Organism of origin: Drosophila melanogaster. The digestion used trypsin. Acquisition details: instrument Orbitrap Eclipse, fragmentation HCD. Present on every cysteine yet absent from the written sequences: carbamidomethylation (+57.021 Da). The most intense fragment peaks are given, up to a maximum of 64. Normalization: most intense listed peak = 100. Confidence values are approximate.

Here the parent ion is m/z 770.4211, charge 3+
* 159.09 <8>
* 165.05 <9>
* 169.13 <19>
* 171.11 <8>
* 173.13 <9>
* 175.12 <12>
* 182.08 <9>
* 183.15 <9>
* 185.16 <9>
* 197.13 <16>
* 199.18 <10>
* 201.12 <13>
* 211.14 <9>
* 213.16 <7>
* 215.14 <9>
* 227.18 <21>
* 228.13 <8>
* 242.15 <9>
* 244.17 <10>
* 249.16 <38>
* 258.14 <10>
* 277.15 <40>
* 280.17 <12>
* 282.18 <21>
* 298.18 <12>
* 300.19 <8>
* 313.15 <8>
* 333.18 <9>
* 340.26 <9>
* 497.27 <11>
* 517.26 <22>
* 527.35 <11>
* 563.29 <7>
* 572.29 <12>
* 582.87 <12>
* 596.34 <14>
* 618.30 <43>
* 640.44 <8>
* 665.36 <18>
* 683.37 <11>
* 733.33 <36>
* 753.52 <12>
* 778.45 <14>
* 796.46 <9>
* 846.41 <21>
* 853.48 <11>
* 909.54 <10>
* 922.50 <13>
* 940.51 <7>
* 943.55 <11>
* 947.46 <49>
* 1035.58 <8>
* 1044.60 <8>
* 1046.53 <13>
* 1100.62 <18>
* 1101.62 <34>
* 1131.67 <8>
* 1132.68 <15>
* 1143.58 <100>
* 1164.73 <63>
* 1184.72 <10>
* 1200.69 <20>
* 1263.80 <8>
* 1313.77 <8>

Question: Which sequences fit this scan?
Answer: SGLPAGSLAVSILPVTLDTPMNR
Estimated confidence: very strong

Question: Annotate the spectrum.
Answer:
175.12,y(1)
258.14,b(3)
280.17,PVT-H2O internal
282.18,LPA internal
298.18,PVT internal
300.19,VSI internal
313.15,PAGS internal
497.27,PAGSLA internal
517.26,y(4)
563.29,y(10)-H2O²⁺
572.29,y(10)²⁺
618.30,y(5)
665.36,b(8)-H2O
683.37,b(8)
733.33,y(6)
846.41,y(7)
853.48,b(10)
922.50,b(11)-H2O
940.51,b(11)
947.46,y(8)
1035.58,b(12)-H2O
1046.53,y(9)
1143.58,y(10)

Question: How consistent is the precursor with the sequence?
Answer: Expected m/z 770.4226; deviation -2.0 ppm.

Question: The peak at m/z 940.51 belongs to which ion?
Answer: The ion at m/z 940.51 is b(11), corresponding to the first 11 residues (SGLPAGSLAVS), charge 1+.

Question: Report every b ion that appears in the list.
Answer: b3, b8, b10 and b11.

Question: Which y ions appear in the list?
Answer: y1, y4, y5, y6, y7, y8, y9 and y10.